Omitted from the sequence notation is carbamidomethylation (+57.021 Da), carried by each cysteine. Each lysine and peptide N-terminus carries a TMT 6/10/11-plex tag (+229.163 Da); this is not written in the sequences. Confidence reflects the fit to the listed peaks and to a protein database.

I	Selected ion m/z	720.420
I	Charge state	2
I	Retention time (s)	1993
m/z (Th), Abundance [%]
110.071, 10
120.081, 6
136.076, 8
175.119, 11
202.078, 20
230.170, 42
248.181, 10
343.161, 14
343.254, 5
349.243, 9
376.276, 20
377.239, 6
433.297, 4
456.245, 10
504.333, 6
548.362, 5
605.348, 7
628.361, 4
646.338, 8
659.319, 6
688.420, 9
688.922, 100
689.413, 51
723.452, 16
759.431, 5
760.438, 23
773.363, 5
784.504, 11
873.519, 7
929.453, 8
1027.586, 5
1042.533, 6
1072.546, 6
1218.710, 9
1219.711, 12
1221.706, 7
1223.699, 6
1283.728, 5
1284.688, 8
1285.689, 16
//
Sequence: FAM(ox)DIIQK
ID confidence: 70%
Next best: -
Observed mass: 1438.825 Da
Peak identities:
120.081 → immonium F
230.170 → intact tag
349.243 → a1
376.276 → y1
377.239 → b1
504.333 → y2
646.338 → b4-CH4SO
688.420 → precursor-CH4SO++

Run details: Sample organism: Chryseobacterium sp. P567. Sample details: strain: WX1; material: cells; time: 24 h; medium: doxycycline degradation medium. Enzyme: trypsin. Instrument: Orbitrap Exploris 480, HCD.